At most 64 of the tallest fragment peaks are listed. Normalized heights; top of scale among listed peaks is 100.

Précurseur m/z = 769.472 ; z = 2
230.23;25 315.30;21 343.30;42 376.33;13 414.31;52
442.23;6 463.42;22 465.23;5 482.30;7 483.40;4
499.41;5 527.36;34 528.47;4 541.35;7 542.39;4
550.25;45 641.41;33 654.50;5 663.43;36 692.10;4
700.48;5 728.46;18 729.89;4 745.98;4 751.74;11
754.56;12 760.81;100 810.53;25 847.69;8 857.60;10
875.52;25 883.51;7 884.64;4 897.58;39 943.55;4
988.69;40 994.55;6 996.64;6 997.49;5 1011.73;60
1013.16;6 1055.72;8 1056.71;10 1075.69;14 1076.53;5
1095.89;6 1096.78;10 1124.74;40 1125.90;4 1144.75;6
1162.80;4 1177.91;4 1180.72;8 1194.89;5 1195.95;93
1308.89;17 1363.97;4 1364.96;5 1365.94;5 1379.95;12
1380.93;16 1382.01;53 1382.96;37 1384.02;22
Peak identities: y1 +K[TMT6plex] 376.33 | y2 +S 463.42 | y3 +S 550.25 | y4 +L 663.43 | y5 +F 810.53 | y6 +S 897.58 | y7 +N 1011.73 | y8 +L 1124.74 | y9 +A 1195.95 | b1 +[TMT6plex]-I 343.30 | b2 +A 414.31 | b3 +L 527.36 | b4 +N 641.41 | b5 +S 728.46 | b6 +F 875.52 | b7 +L 988.69 | b8 +S 1075.69 | b9 +S 1162.80 | y7-NH3 994.55 | b6-H2O 857.60 | b9-H2O 1144.75 | a1 315.30 | a3 499.41 | a5 700.48 | precursor-H2O 2+ 760.81 | b3 isotope 528.47 | b8 isotope 1076.53 | y8 isotope 1125.90
Candidate: [TMT6plex]-IALNSFLSSK[TMT6plex] - almost certain, 99%
Modified residues: a TMT 6/10/11-plex tag on the N-terminus and a TMT 6/10/11-plex tag on K10 | Molecular formula: C65[13C]8H122N14[15N]2O19 | Theoretical neutral mass: 1536.9281 Da | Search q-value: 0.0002 | From protein: Oligoendopeptidase f (PAPYR_5209, A0ABQ8UMJ6) | Residues: 48-57 | Residues whose order the peaks leave open: none

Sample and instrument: Organism(s): Paratrimastix pyriformis. The digesting enzyme was trypsin. The measurements used Orbitrap Fusion as the mass spectrometer and CID for fragmentation. Fragments were measured at unit resolution, so match them within 0.5 m/z.